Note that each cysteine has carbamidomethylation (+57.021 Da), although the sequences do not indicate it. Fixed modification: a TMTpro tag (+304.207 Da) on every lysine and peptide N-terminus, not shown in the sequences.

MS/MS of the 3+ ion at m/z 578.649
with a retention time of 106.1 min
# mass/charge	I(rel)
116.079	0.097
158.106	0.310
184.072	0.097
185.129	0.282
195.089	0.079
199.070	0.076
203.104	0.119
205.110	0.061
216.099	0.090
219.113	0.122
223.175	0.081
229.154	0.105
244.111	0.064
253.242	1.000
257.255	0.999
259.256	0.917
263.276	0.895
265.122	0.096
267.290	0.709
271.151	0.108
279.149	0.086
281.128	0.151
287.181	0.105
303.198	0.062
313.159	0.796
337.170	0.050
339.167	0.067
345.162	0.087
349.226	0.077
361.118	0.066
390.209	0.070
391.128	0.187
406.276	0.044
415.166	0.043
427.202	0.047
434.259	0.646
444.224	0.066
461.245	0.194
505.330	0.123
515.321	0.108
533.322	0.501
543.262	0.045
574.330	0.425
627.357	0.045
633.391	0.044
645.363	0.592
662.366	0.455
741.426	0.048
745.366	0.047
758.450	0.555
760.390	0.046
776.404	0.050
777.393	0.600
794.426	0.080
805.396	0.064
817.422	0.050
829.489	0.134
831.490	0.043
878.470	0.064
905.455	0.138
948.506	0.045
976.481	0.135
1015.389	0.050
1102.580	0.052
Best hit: EVEDQALALATNR (0.99)
Formula: C67[13C]7H125N19[15N]2O26
Cleavages seen: 10 of 12
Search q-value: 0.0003
Measured neutral mass: 1732.925 Da
Residues the ladder does not order: T11-R13
Annotated peaks: 271.151 y2-H2O, 390.209 y3, 434.259 b1, 444.224 y4-NH3, 461.245 y4, 505.330 a2, 533.322 b2, 574.330 y5, 627.357 y6-H2O, 645.363 y6, 662.366 b3, 741.426 y7-NH3, 758.450 y7, 777.393 b4, 829.489 y8, 905.455 b5, 976.481 b6

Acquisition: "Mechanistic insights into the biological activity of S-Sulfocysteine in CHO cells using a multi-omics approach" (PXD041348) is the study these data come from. In terms of species, the sample is from Cricetulus griseus. Sample conditions: run type: fraction series; strain: CHO-K1 GS; material: cells; extract: tryptic peptides, high pH reversed-phase fraction; fraction: fraction 1. The proteins had been digested by trypsin. Instrument used: timsTOF Pro.